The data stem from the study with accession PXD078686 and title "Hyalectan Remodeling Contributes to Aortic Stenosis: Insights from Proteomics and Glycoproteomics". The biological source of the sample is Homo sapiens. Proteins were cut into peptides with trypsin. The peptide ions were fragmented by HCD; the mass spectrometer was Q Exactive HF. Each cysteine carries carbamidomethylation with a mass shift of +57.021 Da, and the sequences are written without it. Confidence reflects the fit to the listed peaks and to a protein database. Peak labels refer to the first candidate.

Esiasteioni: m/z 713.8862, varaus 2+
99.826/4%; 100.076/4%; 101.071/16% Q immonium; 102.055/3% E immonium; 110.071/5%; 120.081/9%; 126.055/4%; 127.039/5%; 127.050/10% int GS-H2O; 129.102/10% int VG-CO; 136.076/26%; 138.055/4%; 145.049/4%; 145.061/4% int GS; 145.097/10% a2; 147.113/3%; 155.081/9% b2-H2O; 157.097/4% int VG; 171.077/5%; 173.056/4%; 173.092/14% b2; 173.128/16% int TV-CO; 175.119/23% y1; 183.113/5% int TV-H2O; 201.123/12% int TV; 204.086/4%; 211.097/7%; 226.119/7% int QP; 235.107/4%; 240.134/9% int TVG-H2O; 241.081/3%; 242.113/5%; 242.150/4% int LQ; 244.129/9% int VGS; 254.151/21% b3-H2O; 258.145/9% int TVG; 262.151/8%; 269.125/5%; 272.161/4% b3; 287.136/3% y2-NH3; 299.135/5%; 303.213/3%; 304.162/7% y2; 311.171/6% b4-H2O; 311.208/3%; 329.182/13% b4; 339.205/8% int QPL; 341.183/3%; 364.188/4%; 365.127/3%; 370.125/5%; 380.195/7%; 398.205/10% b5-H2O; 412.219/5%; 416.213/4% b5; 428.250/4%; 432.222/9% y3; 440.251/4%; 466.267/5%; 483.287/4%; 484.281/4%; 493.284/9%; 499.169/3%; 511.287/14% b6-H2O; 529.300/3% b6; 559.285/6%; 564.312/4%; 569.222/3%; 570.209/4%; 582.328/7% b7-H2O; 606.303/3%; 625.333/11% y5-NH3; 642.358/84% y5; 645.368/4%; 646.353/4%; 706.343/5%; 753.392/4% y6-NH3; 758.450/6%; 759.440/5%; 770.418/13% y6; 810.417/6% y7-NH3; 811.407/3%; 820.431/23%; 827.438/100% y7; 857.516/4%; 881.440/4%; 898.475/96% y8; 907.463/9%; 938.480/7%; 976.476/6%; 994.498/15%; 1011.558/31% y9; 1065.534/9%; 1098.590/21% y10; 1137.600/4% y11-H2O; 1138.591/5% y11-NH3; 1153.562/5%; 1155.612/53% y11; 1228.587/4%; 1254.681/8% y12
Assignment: ATVGSLAGQPLQER (very high)
Modifications: none
Elemental formula: C60H103N19O21
Monoisotopic mass: 1425.7576 Da
Precursor error: +0.2 ppm
Share of listed intensity explained: 69%
Backbone bonds with an ion: 11 of 13
Taxon: Homo sapiens
Order not fixed by the main ion series: A1-T2, P10-L11